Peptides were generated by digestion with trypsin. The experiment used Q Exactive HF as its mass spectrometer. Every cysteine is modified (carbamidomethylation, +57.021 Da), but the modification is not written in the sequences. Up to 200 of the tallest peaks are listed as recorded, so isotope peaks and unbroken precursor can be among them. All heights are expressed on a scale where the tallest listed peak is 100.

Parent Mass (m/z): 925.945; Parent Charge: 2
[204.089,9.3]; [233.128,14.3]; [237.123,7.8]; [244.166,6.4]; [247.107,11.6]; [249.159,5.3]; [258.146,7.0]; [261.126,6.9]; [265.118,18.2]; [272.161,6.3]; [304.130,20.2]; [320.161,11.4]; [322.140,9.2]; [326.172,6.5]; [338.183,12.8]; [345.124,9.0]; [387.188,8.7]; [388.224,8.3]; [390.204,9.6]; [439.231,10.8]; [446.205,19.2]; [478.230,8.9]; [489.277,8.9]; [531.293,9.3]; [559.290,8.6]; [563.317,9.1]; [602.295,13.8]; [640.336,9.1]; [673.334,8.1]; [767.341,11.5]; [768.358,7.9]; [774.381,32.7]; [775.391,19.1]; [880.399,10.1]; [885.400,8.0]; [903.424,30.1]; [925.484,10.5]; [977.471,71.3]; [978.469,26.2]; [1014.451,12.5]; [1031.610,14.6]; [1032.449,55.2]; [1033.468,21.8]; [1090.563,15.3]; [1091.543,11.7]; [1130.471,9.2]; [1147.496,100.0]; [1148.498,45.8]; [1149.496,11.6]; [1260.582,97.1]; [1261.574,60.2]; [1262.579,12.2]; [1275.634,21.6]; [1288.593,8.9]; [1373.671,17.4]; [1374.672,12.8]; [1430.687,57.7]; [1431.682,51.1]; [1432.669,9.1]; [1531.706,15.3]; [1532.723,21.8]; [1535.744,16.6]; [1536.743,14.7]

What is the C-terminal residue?
Arginine, symbol R.

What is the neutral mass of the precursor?
The value is 1849.875 Da, the product of (m/z − 1.00728) and 2.

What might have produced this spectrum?
VGYTGLLDEETAYTYR
Confidence in the match: 99%

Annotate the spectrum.
mz,ion
237.12,int(YT-CO)
247.11,int(YT-H2O)
265.12,int(YT)
272.16,int(TGL)
304.13,int(GYT-H2O)
320.16,b3+
322.14,int(GYT)
338.18,y2+
439.23,y3+
478.23,b5+
602.30,y4+
673.33,y5+
774.38,y6+
775.39,y6+ M+1
903.42,y7+
1014.45,y8-H2O+
1130.47,y9-NH3+
1147.50,y9+
1148.50,y9+ M+1
1149.50,y9+ M+2
1260.58,y10+
1373.67,y11+
1374.67,y11+ M+1
1430.69,y12+
1431.68,y12+ M+1

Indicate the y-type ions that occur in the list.
y2, y3, y4, y5, y6, y7, y9, y10, y11 and y12.

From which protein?
Phosphate carrier protein, mitochondrial-like (LOC113517729, A0ABM3N0V4), residues 139 to 154.